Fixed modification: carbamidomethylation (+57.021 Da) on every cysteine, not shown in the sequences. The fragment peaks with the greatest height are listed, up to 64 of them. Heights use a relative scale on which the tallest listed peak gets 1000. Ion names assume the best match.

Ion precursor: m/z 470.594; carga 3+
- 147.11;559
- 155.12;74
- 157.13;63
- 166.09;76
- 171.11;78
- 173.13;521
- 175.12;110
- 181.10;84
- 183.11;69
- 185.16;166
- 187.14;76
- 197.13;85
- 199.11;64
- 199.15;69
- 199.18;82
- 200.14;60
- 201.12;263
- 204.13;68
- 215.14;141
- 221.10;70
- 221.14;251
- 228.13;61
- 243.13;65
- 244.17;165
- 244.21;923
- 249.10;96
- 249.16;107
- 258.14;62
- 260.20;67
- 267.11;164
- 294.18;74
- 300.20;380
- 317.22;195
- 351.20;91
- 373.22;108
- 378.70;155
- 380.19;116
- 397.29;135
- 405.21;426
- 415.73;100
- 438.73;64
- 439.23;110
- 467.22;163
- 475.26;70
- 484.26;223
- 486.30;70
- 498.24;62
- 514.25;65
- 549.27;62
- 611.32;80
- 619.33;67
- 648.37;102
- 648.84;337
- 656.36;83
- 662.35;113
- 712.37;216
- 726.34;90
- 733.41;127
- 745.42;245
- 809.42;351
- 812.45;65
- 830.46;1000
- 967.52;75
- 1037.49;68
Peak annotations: {"147.11": "y1 +K", "260.20": "y2 +L", "317.22": "y3 +G", "733.41": "y7", "830.46": "y8 +P", "415.73": "y8^2", "967.52": "y9 +H", "484.26": "y9^2", "648.84": "y12^2 +SLE", "201.12": "b2 +LS", "812.45": "y8-H2O", "475.26": "y9-H2O^2", "183.11": "b2-H2O", "173.13": "a2", "380.19": "int LEH", "467.22": "int SLEH", "514.25": "int PSTLN(deam)"}
Putative peptide: LSLEHPSTLN(deam)GLK
Estimated confidence: good, 95%
Chemical formula: C62H104N16O21
Bonds covered: 8 of 12
Measured neutral mass: 1408.760 Da

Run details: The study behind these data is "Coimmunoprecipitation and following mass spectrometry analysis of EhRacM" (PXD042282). Species: Entamoeba histolytica HM-1:IMSS. Experimental condition: strain: HM-1:IMSS; material: trophozoites; genotype: empty vector (pEhEx-HA mock); treatment: DSP crosslinking; medium: BIS medium; extract: anti-HA co-immunoprecipitation eluate. The proteins had been digested by trypsin. These spectra were measured on Orbitrap Fusion Lumos.